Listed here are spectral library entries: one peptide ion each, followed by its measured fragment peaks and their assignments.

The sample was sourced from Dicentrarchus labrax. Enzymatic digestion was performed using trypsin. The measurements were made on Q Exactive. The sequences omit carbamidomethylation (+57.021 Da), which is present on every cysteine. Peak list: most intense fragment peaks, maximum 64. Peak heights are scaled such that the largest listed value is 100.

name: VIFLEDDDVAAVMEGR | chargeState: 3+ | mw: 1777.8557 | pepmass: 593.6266
Ion m/z | INTENSITY | annotation
--- | --- | ---
492.224 | 100 | y4
355.070 | 88 | 
733.366 | 85 | y7
662.329 | 78 | y6
591.292 | 75 | y5
185.165 | 65 | a2
232.141 | 46 | y2
213.160 | 42 | b2
361.183 | 37 | y3
285.009 | 32 | 
947.437 | 29 | b8
360.228 | 29 | b3
668.337 | 28 | 
233.165 | 24 | IF-CO internal
175.119 | 24 | y1
239.095 | 19 | 
299.062 | 19 | 
136.076 | 18 | 
261.160 | 17 | IF internal
187.144 | 15 | 
735.284 | 15 | 
143.118 | 14 | VA-CO internal
158.093 | 14 | y1-NH3
129.102 | 13 | 
868.451 | 12 | 
215.139 | 11 | LE-CO internal
171.113 | 11 | VA internal
373.081 | 11 | 
588.216 | 10 | 
1046.507 | 10 | b9
473.314 | 10 | b4
242.149 | 10 | VAA internal
620.253 | 9 | 
418.996 | 9 | 
1177.526 | 9 | y11
203.121 | 9 | 
611.314 | 9 | 
243.134 | 9 | LE internal
197.129 | 8 | 
390.202 | 8 | FLE internal
832.430 | 8 | y8
346.088 | 8 | DDD internal
167.055 | 8 | 
173.129 | 7 | 
315.206 | 7 | 
914.495 | 7 | 
296.197 | 7 | 
602.355 | 7 | b5
445.318 | 7 | a4
1306.562 | 7 | y12
215.114 | 7 | y2-NH3
475.131 | 7 | EDDD internal
324.155 | 7 | 
630.344 | 7 | 
457.186 | 7 | 
343.198 | 6 | 
303.020 | 6 | 
143.082 | 6 | AA internal
268.978 | 6 | 
781.418 | 6 | 
159.092 | 6 | 
834.351 | 5 | 
475.196 | 5 | y4-NH3
675.866 | 5 | 
ID confidence: 99%

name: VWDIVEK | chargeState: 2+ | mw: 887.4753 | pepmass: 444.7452
Ion m/z | INTENSITY | annotation
--- | --- | ---
72.082 | 100 | immonium V
127.087 | 42 | 
359.029 | 38 | 
86.097 | 25 | immonium L/I
603.335 | 21 | y5
258.160 | 17 | a2
276.156 | 14 | y2
147.113 | 13 | y1
258.145 | 13 | y2-H2O
187.087 | 12 | 
375.224 | 12 | y3
91.058 | 11 | 
129.102 | 11 | y1-H2O
229.118 | 11 | DI internal
159.092 | 9 | immonium W
415.197 | 9 | WDI internal
167.056 | 8 | 
488.308 | 8 | y4
302.114 | 7 | WD internal
84.081 | 7 | immonium K-NH3
789.413 | 6 | y6
132.081 | 6 | 
130.087 | 6 | y1-NH3
201.123 | 5 | DI-CO internal
240.135 | 5 | 
120.081 | 5 | 
328.187 | 5 | DIV internal
84.045 | 4 | immonium E-H2O
386.697 | 4 | y6-NH3²⁺
102.055 | 4 | immonium E
286.155 | 4 | b2
401.181 | 4 | b3
73.048 | 3 | 
155.082 | 3 | 
170.060 | 3 | 
104.053 | 3 | 
285.087 | 3 | 
99.092 | 3 | 
70.066 | 3 | 
149.045 | 2 | 
512.318 | 2 | 
110.072 | 2 | 
130.065 | 2 | 
213.139 | 2 | 
341.018 | 2 | 
429.089 | 2 | 
225.043 | 2 | 
342.996 | 2 | 
223.063 | 2 | 
101.071 | 2 | 
141.102 | 2 | 
144.565 | 2 | 
241.134 | 2 | 
87.454 | 2 | 
791.407 | 2 | 
283.350 | 2 | 
110.682 | 2 | 
888.112 | 1 | 
442.745 | 1 | 
304.698 | 1 | 
735.605 | 1 | 
355.279 | 1 | 
576.279 | 1 | 
770.582 | 1 | 
ID confidence: 99%

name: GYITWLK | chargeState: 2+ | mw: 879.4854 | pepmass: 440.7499
Ion m/z | INTENSITY | annotation
--- | --- | ---
86.097 | 100 | immonium L/I
193.097 | 90 | a2
136.076 | 79 | immonium Y
120.081 | 46 | 
70.066 | 27 | 
159.092 | 24 | immonium W
272.172 | 22 | 
547.324 | 21 | y4
260.197 | 20 | y2
72.082 | 19 | 
147.113 | 17 | y1
84.081 | 15 | immonium K-NH3
288.134 | 15 | TW internal
130.087 | 14 | y1-NH3
129.102 | 14 | y1-H2O
383.208 | 14 | ITW-H2O internal
175.119 | 14 | 
446.277 | 13 | y3
660.406 | 12 | y5
84.045 | 10 | 
249.160 | 8 | YI-CO internal
221.092 | 8 | b2
201.124 | 8 | 
102.056 | 7 | 
104.053 | 6 | 
401.219 | 6 | ITW internal
169.134 | 6 | 
187.145 | 6 | IT-CO internal
110.072 | 5 | 
260.139 | 5 | TW-CO internal
88.040 | 5 | 
294.182 | 4 | 
74.061 | 4 | immonium T
277.155 | 4 | YI internal
435.273 | 4 | 
130.065 | 4 | 
530.329 | 4 | 
215.139 | 3 | IT internal
486.307 | 3 | 
385.190 | 3 | 
170.060 | 3 | 
69.071 | 3 | 
538.300 | 3 | 
235.120 | 3 | 
171.113 | 3 | 
116.071 | 3 | 
87.452 | 3 | 
402.246 | 3 | 
242.186 | 2 | y2-H2O
317.217 | 2 | 
770.317 | 2 | 
227.626 | 2 | 
129.066 | 2 | 
245.128 | 2 | 
110.682 | 2 | 
114.839 | 2 | 
91.055 | 2 | 
99.752 | 2 | 
313.825 | 2 | 
144.563 | 2 | 
183.113 | 2 | 
70.068 | 2 | 
135.817 | 2 | 
72.301 | 2 | 
ID confidence: 99%

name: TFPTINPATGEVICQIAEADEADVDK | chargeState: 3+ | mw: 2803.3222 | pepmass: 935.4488
Ion m/z | INTENSITY | annotation
--- | --- | ---
1062.458 | 100 | y10
991.422 | 44 | y9
862.379 | 43 | y8
289.096 | 41 | CQ internal
221.128 | 39 | a2
262.140 | 33 | y2
791.341 | 32 | y7
426.235 | 31 | PTIN internal
1103.587 | 28 | 
476.235 | 27 | y4
1175.542 | 26 | y11
402.180 | 22 | ICQ internal
676.315 | 20 | y6
245.077 | 20 | DE internal
1228.622 | 20 | b12
980.507 | 19 | 
555.277 | 19 | PATGEV internal
361.208 | 18 | y3
601.252 | 18 | 
547.270 | 17 | y5
881.433 | 17 | 
600.251 | 16 | 
1463.638 | 15 | y13
416.129 | 14 | 
1129.556 | 14 | b11
671.286 | 13 | 
249.123 | 13 | b2
316.114 | 13 | EAD internal
1286.578 | 12 | y12-NH3
529.214 | 12 | 
274.122 | 12 | IC internal
674.351 | 11 | b6
1139.590 | 11 | 
294.181 | 11 | PTI-H2O internal
1210.607 | 10 | b12-H2O
669.318 | 10 | 
456.208 | 10 | PATGE internal
956.453 | 9 | 
199.108 | 8 | PT internal
197.128 | 8 | TI-H2O internal
1138.584 | 8 | 
668.361 | 8 | 
431.140 | 8 | DEAD internal
201.087 | 8 | AE internal
656.341 | 8 | b6-H2O
594.323 | 8 | PTINPA internal
1093.588 | 7 | 
782.398 | 7 | 
312.191 | 7 | PTI internal
287.087 | 7 | 
1341.701 | 7 | b13
1576.722 | 7 | y14
973.409 | 7 | y9-H2O
1304.605 | 7 | y12 M+1
212.103 | 6 | NP internal
1324.691 | 6 | 
1303.596 | 6 | y12
1026.439 | 6 | 
1340.612 | 6 | 
962.493 | 6 | 
542.296 | 6 | b5-H2O
1111.548 | 6 | b11-H2O
215.139 | 6 | TI internal
214.154 | 6 | 
ID confidence: 99%